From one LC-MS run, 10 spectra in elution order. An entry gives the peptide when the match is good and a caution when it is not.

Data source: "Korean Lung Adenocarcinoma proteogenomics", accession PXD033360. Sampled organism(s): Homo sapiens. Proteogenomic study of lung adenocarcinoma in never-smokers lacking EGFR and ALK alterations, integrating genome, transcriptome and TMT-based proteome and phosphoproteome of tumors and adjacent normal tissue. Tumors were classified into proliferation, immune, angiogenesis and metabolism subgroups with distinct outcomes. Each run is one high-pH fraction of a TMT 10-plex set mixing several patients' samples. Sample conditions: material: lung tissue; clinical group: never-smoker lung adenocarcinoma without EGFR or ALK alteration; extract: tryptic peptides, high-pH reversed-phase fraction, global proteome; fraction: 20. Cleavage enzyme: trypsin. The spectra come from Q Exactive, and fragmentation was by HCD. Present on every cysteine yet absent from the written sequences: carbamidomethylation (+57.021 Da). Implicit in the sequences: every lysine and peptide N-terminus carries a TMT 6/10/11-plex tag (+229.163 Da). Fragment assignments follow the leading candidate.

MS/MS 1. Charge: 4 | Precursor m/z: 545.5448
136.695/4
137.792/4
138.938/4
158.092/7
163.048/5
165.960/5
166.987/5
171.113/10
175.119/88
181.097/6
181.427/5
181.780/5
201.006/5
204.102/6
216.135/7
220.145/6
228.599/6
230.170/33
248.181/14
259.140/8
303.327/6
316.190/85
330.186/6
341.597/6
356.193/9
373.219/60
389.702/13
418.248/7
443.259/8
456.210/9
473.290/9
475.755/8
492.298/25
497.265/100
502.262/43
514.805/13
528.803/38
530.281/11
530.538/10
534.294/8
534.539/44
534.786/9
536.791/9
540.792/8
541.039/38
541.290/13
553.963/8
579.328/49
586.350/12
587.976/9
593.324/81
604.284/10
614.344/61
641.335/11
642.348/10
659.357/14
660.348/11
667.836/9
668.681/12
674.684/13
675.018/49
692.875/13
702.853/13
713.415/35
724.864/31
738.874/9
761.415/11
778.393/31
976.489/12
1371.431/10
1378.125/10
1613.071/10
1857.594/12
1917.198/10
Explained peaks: 158.092 -> y1-NH3 | 175.119 -> y1 | 230.170 -> whole tag | 259.140 -> y2-NH3 | 316.190 -> b4++ | 356.193 -> y3-NH3 | 373.219 -> y3 | 389.702 -> y6-NH3++ | 418.248 -> b2 | 456.210 -> int(PTQE) | 497.265 -> y8++ | 502.262 -> y4 | 528.803 -> b8++ | 540.792 -> parent-H2O++++ | 541.039 -> parent-NH3++++ | 541.290 -> parent-NH3++++ iso1 | 593.324 -> b9++ | 614.344 -> b4-NH3 | 641.335 -> y5-NH3 | 668.681 -> b16+++ | 713.415 -> b5-NH3 | 724.864 -> y12++ | 778.393 -> y6-NH3 | 976.489 -> y8-NH3
Peptide candidates:
#1 STGRVPTQEPTHREPTR with an M+1 precursor: 0.99

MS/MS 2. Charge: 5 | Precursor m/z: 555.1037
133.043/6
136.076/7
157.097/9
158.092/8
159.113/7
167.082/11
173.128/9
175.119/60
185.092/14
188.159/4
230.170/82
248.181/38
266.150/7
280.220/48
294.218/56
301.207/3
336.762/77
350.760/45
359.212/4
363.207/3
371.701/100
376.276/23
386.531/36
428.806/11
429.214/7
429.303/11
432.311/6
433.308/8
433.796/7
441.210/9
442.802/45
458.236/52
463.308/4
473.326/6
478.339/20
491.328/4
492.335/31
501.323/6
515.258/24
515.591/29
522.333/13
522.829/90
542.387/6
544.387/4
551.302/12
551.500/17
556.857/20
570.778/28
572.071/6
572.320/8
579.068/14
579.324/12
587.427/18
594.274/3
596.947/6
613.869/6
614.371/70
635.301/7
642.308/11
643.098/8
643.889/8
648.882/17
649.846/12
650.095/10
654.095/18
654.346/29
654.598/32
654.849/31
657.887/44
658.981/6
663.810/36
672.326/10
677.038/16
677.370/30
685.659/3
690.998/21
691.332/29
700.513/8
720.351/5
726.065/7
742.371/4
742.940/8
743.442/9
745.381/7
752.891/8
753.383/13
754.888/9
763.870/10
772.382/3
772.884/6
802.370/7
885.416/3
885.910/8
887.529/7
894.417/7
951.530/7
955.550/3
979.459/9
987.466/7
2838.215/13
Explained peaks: 157.097 -> int(PS-CO) | 158.092 -> y1-NH3 | 167.082 -> int(PS-H2O) | 175.119 -> y1 | 185.092 -> int(PS) | 230.170 -> whole tag | 294.218 -> b1++ | 350.760 -> b2++ | 371.701 -> y7++ | 386.531 -> y11+++ | 429.214 -> y8++ | 433.796 -> b4-H2O++ | 441.210 -> y4-NH3 | 442.802 -> b4++ | 458.236 -> y4 | 492.335 -> b5++ | 515.258 -> y15+++ | 515.591 -> y15+++ iso1 | 551.302 -> parent-H2O^5 | 551.500 -> parent-NH3^5 | 556.857 -> b6++ | 570.778 -> y11-NH3++ | 587.427 -> b1 | 614.371 -> b7++ | 635.301 -> y12-NH3++ | 648.882 -> b8-H2O++ | 657.887 -> b8++ | 663.810 -> y13-NH3++ | 672.326 -> y13++ | 677.038 -> b15+++ | 677.370 -> b15+++ iso1 | 690.998 -> y20+++ | 691.332 -> y20+++ iso1 | 700.513 -> b2 | 720.351 -> y14-NH3++ | 742.940 -> b10++ | 743.442 -> b10++ iso1 | 763.870 -> y15-NH3++ | 772.382 -> y15++ | 772.884 -> y15++ iso1 | 885.416 -> y17-H2O++ | 885.910 -> y17-NH3++ | 894.417 -> y17++ | 987.466 -> y19++
Peptide candidates:
#1 KIPSVEDSLGEGSRDAGRPGER with an M+1 precursor: 0.99

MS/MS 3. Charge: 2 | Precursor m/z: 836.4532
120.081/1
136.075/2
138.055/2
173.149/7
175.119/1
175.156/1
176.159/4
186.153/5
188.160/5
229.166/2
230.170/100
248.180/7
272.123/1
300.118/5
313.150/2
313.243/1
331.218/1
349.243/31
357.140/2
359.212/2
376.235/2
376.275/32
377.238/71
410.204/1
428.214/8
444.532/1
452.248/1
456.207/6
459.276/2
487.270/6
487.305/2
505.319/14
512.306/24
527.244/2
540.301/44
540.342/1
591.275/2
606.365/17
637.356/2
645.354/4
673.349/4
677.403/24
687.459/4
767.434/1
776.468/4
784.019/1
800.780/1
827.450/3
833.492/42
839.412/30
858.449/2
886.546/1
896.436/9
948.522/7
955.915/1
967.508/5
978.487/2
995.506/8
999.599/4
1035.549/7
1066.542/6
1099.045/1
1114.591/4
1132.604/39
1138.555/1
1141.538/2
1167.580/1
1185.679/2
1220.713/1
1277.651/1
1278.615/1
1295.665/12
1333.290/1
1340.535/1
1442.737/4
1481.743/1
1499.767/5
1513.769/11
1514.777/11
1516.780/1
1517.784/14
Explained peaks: 120.081 -> immonium F | 136.075 -> immonium Y | 230.170 -> whole tag | 272.123 -> int(DGV) | 300.118 -> int(PSD) | 349.243 -> a1 | 357.140 -> int(PSDG) | 376.275 -> y1 | 377.238 -> b1 | 456.207 -> int(PSDGV) | 487.305 -> y2-H2O | 505.319 -> y2 | 512.306 -> a2 | 527.244 -> int(PSDGVA) | 540.301 -> b2 | 606.365 -> y3 | 637.356 -> b3 | 677.403 -> y4 | 776.468 -> y5 | 827.450 -> parent-H2O++ | 833.492 -> y6 | 839.412 -> b5 | 896.436 -> b6 | 948.522 -> y7 | 967.508 -> a7 | 995.506 -> b7 | 1035.549 -> y8 | 1066.542 -> b8 | 1114.591 -> y9-H2O | 1132.604 -> y9 | 1167.580 -> b9 | 1277.651 -> y10-H2O | 1278.615 -> b10-H2O | 1295.665 -> y10
Peptide candidates:
#1 FYPSDGVATEK: 0.99

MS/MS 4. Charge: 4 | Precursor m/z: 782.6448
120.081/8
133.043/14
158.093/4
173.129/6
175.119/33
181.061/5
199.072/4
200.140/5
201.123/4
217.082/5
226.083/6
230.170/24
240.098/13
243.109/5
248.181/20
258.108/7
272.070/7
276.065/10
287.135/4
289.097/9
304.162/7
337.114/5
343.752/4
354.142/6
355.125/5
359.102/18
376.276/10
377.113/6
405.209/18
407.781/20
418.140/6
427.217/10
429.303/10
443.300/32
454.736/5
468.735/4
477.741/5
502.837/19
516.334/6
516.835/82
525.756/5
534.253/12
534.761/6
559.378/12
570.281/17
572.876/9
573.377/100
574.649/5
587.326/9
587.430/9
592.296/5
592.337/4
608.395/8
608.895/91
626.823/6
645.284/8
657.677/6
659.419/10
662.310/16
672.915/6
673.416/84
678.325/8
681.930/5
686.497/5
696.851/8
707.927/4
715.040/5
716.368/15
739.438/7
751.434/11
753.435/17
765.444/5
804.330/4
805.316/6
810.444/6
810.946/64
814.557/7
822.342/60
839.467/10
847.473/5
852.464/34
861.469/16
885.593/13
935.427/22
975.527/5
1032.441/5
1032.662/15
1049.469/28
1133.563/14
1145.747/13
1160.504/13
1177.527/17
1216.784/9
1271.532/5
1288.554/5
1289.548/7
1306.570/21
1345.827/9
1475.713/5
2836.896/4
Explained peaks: 120.081 -> immonium F | 133.043 -> immonium C(cam) | 158.093 -> y1-NH3 | 173.129 -> int(TV-CO) | 175.119 -> y1 | 199.072 -> int(DT-H2O) | 201.123 -> int(TV) | 217.082 -> int(DT) | 230.170 -> whole tag | 240.098 -> int(EQ-H2O) | 243.109 -> int(QN) | 258.108 -> int(EQ) | 276.065 -> int(CD) | 287.135 -> y2-NH3 | 289.097 -> int(CQ) | 304.162 -> y2 | 343.752 -> b2++ | 359.102 -> int(CDT-H2O) | 377.113 -> int(CDT) | 405.209 -> y3 | 407.781 -> b3++ | 418.140 -> int(CQE) | 443.300 -> b4++ | 516.835 -> b5++ | 534.253 -> y4 | 573.377 -> b6++ | 587.430 -> b1 | 608.895 -> b7++ | 645.284 -> y5-NH3 | 662.310 -> y5 | 673.416 -> b8++ | 686.497 -> b2 | 753.435 -> b9++ | 804.330 -> y6-H2O | 805.316 -> y6-NH3 | 810.946 -> b10++ | 814.557 -> b3 | 822.342 -> y6 | 852.464 -> b11-H2O++ | 861.469 -> b11++ | 885.593 -> b4 | 935.427 -> y7 | 975.527 -> b13++ | 1032.441 -> y8-NH3 | 1032.662 -> b5 | 1049.469 -> y8 | 1145.747 -> b6 | 1160.504 -> y9-NH3 | 1177.527 -> y9 | 1216.784 -> b7 | 1288.554 -> y10-H2O | 1289.548 -> y10-NH3 | 1306.570 -> y10 | 1345.827 -> b8
Peptide candidates:
#1 KVQAFLAECDTVEQNICQETER with an M+1 precursor: 0.99

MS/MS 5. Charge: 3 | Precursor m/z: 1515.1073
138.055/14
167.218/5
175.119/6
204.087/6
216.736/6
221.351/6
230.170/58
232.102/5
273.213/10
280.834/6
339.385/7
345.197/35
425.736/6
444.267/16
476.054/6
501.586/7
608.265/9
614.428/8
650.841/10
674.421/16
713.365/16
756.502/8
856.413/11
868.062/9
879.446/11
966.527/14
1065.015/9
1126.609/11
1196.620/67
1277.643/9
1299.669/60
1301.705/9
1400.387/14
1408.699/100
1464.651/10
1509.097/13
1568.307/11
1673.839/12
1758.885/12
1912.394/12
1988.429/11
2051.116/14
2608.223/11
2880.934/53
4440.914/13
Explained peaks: 175.119 -> y1 | 230.170 -> whole tag | 345.197 -> b1 | 444.267 -> b2 | 674.421 -> y6 | 713.365 -> b5 | 879.446 -> b14++ | 966.527 -> y8 | 1065.015 -> b17++ | 1196.620 -> y10 | 1299.669 -> b10 | 1408.699 -> y12
Peptide candidates:
#1 DVPGDRTTIDLTEDENQYSIGNLKPDTEYEVSLISR with an M+2 precursor: 0.70
#2 DVPGDRTTIDLTEDENQYSIGN(deam)LKPDTEYEVSLISR with an M+1 precursor: 0.15
The extra dalton could be deamidation or an isotope peak.

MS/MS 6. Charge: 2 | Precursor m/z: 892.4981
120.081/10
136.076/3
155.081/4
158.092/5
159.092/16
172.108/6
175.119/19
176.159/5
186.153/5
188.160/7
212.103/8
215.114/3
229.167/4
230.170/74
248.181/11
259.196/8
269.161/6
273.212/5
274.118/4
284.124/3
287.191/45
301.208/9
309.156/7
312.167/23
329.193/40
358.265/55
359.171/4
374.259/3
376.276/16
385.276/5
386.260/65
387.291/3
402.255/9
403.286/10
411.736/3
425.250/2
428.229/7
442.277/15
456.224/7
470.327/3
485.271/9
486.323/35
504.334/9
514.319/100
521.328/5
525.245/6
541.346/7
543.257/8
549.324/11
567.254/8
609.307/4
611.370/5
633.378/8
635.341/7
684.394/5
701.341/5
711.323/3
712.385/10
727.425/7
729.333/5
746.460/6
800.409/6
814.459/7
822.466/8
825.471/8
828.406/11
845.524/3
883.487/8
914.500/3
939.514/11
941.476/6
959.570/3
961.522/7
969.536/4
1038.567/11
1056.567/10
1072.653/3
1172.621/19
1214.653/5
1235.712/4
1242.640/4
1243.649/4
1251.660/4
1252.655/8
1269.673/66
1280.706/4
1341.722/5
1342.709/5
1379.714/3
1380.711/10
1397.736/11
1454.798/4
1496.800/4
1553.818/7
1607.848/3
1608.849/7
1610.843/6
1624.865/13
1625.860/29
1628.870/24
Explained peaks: 120.081 -> immonium F | 155.081 -> int(PG) | 158.092 -> y1-NH3 | 159.092 -> immonium W | 175.119 -> y1 | 212.103 -> int(PN) | 215.114 -> y2-NH3 | 230.170 -> whole tag | 259.196 -> a1 | 274.118 -> int(SW) | 287.191 -> b1 | 309.156 -> int(PPN) | 312.167 -> y3-NH3 | 329.193 -> y3 | 358.265 -> a2 | 359.171 -> int(PNF) | 386.260 -> b2 | 425.250 -> y4-NH3 | 442.277 -> y4 | 456.224 -> int(PPNF) | 486.323 -> a3 | 514.319 -> b3 | 541.346 -> y5 | 543.257 -> int(PPNFS) | 611.370 -> b4 | 635.341 -> y11++ | 727.425 -> y6 | 729.333 -> int(PPNFSW) | 814.459 -> y7 | 822.466 -> b6 | 883.487 -> parent-NH3++ | 961.522 -> y8 | 969.536 -> b7 | 1056.567 -> b8 | 1172.621 -> y10 | 1214.653 -> a9 | 1242.640 -> b9 | 1243.649 -> b9 iso1 | 1251.660 -> y11-H2O | 1252.655 -> y11-NH3 | 1269.673 -> y11 | 1341.722 -> b10 | 1379.714 -> y12-H2O | 1380.711 -> y12-NH3 | 1397.736 -> y12 | 1454.798 -> b11 | 1496.800 -> y13
Peptide candidates:
#1 GVQPPNFSWVLPGR with an M+1 precursor: 0.99

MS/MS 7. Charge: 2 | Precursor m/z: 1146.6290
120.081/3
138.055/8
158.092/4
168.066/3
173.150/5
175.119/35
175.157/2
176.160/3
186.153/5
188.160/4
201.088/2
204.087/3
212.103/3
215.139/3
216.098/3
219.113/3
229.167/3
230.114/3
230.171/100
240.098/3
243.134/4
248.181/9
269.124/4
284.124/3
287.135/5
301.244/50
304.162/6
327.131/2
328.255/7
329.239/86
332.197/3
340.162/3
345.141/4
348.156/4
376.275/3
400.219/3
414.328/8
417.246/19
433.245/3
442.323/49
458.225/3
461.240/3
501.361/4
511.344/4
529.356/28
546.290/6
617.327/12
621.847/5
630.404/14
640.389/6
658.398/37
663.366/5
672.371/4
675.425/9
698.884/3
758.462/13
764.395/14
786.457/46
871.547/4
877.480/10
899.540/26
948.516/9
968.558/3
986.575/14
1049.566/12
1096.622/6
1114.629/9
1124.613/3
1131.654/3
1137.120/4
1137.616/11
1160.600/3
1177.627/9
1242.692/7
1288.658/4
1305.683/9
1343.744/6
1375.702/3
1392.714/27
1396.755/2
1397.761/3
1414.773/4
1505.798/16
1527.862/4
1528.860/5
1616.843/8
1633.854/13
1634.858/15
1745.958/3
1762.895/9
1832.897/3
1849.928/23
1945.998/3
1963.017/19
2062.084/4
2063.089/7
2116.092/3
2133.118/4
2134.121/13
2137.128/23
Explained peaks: 120.081 -> immonium F | 158.092 -> y1-NH3 | 175.119 -> y1 | 201.088 -> int(AE) | 212.103 -> int(QT-H2O) | 215.139 -> int(EI-CO) | 216.098 -> int(SQ) | 219.113 -> int(FA) | 230.114 -> int(QT) | 230.171 -> whole tag | 243.134 -> int(EI) | 287.135 -> y2-NH3 | 301.244 -> a1 | 304.162 -> y2 | 327.131 -> int(SEQ-H2O) | 329.239 -> b1 | 332.197 -> int(ALF) | 345.141 -> int(SEQ) | 348.156 -> int(FAE) | 400.219 -> y3-NH3 | 414.328 -> a2 | 417.246 -> y3 | 433.245 -> int(TALF) | 442.323 -> b2 | 458.225 -> int(LSEQ) | 461.240 -> int(LFAE) | 501.361 -> a3 | 511.344 -> b3-H2O | 529.356 -> b3 | 546.290 -> y4 | 617.327 -> y5 | 630.404 -> a4 | 640.389 -> b4-H2O | 658.398 -> b4 | 758.462 -> a5 | 764.395 -> y6 | 786.457 -> b5 | 871.547 -> a6 | 877.480 -> y7 | 899.540 -> b6 | 948.516 -> y8 | 968.558 -> b7-H2O | 986.575 -> b7 | 1049.566 -> y9 | 1096.622 -> b8-H2O | 1114.629 -> b8 | 1137.120 -> parent-H2O++ | 1137.616 -> parent-NH3++ | 1160.600 -> y10-NH3 | 1177.627 -> y10 | 1242.692 -> b9 | 1288.658 -> y11-NH3 | 1305.683 -> y11 | 1343.744 -> b10 | 1392.714 -> y12 | 1396.755 -> b11-H2O | 1397.761 -> b11-NH3 | 1414.773 -> b11 | 1505.798 -> y13 | 1527.862 -> b12 | 1528.860 -> b12 iso1 | 1616.843 -> y14-NH3 | 1633.854 -> y14 | 1634.858 -> y14 iso1 | 1745.958 -> b14 | 1762.895 -> y15 | 1832.897 -> y16-NH3 | 1849.928 -> y16 | 1945.998 -> y17-NH3 | 1963.017 -> y17
Peptide candidates:
#1 VLSEQLSQQTALFAEIER with an M+1 precursor: 0.99

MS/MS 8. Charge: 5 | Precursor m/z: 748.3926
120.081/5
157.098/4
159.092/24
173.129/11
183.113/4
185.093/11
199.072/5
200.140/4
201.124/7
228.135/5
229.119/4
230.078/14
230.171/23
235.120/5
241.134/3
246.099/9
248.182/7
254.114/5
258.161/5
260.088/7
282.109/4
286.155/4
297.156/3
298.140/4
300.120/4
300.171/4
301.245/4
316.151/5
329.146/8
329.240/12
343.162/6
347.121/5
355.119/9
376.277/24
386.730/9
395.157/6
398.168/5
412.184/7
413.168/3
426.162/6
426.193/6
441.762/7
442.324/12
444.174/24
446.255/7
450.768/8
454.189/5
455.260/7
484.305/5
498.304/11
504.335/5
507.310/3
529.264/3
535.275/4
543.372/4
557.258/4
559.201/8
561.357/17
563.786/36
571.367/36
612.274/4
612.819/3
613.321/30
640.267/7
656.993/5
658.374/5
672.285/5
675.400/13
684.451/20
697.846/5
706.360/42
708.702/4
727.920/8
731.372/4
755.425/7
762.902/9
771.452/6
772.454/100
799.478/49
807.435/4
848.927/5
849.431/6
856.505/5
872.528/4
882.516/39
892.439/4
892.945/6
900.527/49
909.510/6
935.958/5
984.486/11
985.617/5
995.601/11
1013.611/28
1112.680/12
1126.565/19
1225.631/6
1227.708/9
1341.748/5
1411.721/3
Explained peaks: 157.098 -> int(VG) | 159.092 -> immonium W | 173.129 -> int(LS-CO) | 183.113 -> int(LS-H2O) | 185.093 -> int(PS) | 200.140 -> int(NL-CO) | 201.124 -> int(LS) | 228.135 -> int(NL) | 229.119 -> int(LD) | 230.078 -> int(DN) | 230.171 -> whole tag | 235.120 -> int(HP) | 258.161 -> int(WV-CO) | 260.088 -> int(SGD) | 282.109 -> int(DPS-H2O) | 286.155 -> int(WV) | 298.140 -> int(SID-H2O) | 300.120 -> int(DPS) | 300.171 -> int(IW) | 301.245 -> a1 | 316.151 -> int(SID) | 329.146 -> int(VDN) | 329.240 -> b1 | 343.162 -> int(DNL) | 347.121 -> int(SSGD) | 355.119 -> int(GCH) | 376.277 -> y1 | 386.730 -> y5++ | 442.324 -> b2 | 444.174 -> int(PSSGD) | 454.189 -> int(VGCH) | 455.260 -> y6++ | 504.335 -> y2 | 535.275 -> y7++ | 543.372 -> a3 | 557.258 -> int(PSSGDI) | 561.357 -> y3 | 563.786 -> y8++ | 571.367 -> b3 | 613.321 -> y9++ | 658.374 -> y4-NH3 | 675.400 -> y4 | 684.451 -> b4 | 697.846 -> y10-NH3++ | 706.360 -> y10++ | 755.425 -> y5-NH3 | 762.902 -> y11++ | 772.454 -> y5 | 799.478 -> b5 | 848.927 -> y13++ | 849.431 -> y13++ iso1 | 872.528 -> a6 | 882.516 -> b6-H2O | 892.439 -> y14++ | 892.945 -> y14++ iso1 | 900.527 -> b6 | 909.510 -> y6 | 935.958 -> y15++ | 984.486 -> y16++ | 985.617 -> a7 | 995.601 -> b7-H2O | 1013.611 -> b7 | 1112.680 -> b8 | 1126.565 -> y8 | 1225.631 -> y9 | 1227.708 -> b9 | 1341.748 -> b10 | 1411.721 -> y10
Peptide candidates:
#1 VLELDTLVDNLSIDPSSGDIWVGCHPNGQK with an M+1 precursor: 0.99

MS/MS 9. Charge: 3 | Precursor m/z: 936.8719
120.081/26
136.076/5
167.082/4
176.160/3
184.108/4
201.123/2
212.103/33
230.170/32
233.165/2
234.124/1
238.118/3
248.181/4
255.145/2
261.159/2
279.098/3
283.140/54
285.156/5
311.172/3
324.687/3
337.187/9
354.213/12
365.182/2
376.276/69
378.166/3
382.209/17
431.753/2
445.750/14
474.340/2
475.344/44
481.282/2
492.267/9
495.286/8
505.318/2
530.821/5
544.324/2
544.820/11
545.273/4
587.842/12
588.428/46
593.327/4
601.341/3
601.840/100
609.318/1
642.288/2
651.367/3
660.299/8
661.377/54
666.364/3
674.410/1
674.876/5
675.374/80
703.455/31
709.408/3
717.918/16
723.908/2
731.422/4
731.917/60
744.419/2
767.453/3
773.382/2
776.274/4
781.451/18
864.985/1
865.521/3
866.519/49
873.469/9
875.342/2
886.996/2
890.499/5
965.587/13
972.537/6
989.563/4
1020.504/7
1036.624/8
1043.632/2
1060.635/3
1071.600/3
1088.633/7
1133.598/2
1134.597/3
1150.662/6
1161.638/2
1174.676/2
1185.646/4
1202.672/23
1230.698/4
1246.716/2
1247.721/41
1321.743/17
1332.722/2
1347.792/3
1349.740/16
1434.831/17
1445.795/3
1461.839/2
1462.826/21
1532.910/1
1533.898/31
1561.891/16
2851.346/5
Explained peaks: 120.081 -> immonium F | 136.076 -> immonium Y | 184.108 -> int(PN-CO) | 212.103 -> int(PN) | 230.170 -> whole tag | 233.165 -> int(FL-CO) | 261.159 -> int(FL) | 279.098 -> int(YD) | 283.140 -> int(PNA) | 285.156 -> int(NAV) | 311.172 -> int(VPN) | 324.687 -> b3++ | 376.276 -> y1 | 378.166 -> int(VYD) | 382.209 -> int(VPNA) | 445.750 -> b5++ | 475.344 -> y2 | 492.267 -> b2 | 495.286 -> b6++ | 544.820 -> b7++ | 545.273 -> int(PNAVY) | 588.428 -> y3 | 593.327 -> b8-NH3++ | 601.840 -> b8++ | 660.299 -> int(PNAVYD) | 666.364 -> b9-H2O++ | 675.374 -> b9++ | 703.455 -> y4 | 731.917 -> b10++ | 744.419 -> b4-NH3 | 781.451 -> b11++ | 866.519 -> y5 | 873.469 -> b5-NH3 | 886.996 -> b13++ | 890.499 -> b5 | 965.587 -> y6 | 972.537 -> b6-NH3 | 989.563 -> b6 | 1036.624 -> y7 | 1060.635 -> a7 | 1071.600 -> b7-NH3 | 1088.633 -> b7 | 1150.662 -> y8 | 1174.676 -> a8 | 1185.646 -> b8-NH3 | 1202.672 -> b8 | 1230.698 -> y9-NH3 | 1247.721 -> y9 | 1321.743 -> a9 | 1332.722 -> b9-NH3 | 1349.740 -> b9 | 1434.831 -> a10 | 1445.795 -> b10-NH3 | 1462.826 -> b10 | 1533.898 -> a11 | 1561.891 -> b11
Peptide candidates:
#1 FDRIEVVNFLVPNAVYDIVK: 0.99

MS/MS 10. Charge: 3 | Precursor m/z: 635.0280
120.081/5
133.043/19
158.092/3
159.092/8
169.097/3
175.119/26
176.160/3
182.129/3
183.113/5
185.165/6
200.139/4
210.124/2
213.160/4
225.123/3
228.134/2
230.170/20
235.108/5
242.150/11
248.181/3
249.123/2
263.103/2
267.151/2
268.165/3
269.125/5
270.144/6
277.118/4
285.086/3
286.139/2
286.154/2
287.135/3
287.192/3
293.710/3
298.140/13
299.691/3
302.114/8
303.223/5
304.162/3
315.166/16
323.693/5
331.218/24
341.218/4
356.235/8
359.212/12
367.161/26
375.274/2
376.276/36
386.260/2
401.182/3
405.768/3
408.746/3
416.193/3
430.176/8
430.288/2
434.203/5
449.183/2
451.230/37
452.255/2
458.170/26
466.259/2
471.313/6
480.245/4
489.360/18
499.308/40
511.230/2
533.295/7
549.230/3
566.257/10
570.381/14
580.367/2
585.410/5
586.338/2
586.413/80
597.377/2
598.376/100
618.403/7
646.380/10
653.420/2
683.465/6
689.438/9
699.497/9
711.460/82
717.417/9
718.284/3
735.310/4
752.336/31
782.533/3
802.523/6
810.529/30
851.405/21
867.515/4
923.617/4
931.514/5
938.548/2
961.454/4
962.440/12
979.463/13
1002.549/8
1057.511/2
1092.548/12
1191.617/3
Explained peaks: 120.081 -> immonium F | 158.092 -> y1-NH3 | 159.092 -> immonium W | 169.097 -> int(PA) | 175.119 -> y1 | 185.165 -> int(VL-CO) | 200.139 -> int(QV-CO) | 213.160 -> int(VL) | 228.134 -> int(QV) | 230.170 -> whole tag | 235.108 -> int(DF-CO) | 242.150 -> int(LQ) | 249.123 -> int(FE-CO) | 263.103 -> int(DF) | 268.165 -> int(PAV) | 277.118 -> int(FE) | 286.154 -> y2-H2O | 287.135 -> y2-NH3 | 302.114 -> int(WD) | 303.223 -> a1 | 304.162 -> y2 | 331.218 -> b1 | 341.218 -> int(VLQ) | 401.182 -> int(VWD) | 434.203 -> y3-NH3 | 449.183 -> int(WDF) | 451.230 -> y3 | 471.313 -> a3 | 499.308 -> b3 | 549.230 -> y4-NH3 | 566.257 -> y4 | 570.381 -> a4 | 580.367 -> b4-H2O | 598.376 -> b4 | 683.465 -> a5 | 711.460 -> b5 | 735.310 -> y5-NH3 | 752.336 -> y5 | 782.533 -> a6 | 810.529 -> b6 | 851.405 -> y6 | 923.617 -> b7 | 961.454 -> y7-H2O | 962.440 -> y7-NH3 | 979.463 -> y7 | 1092.548 -> y8 | 1191.617 -> y9
Peptide candidates:
#1 TPAVLVLQVWDFER with an M+1 precursor: 0.99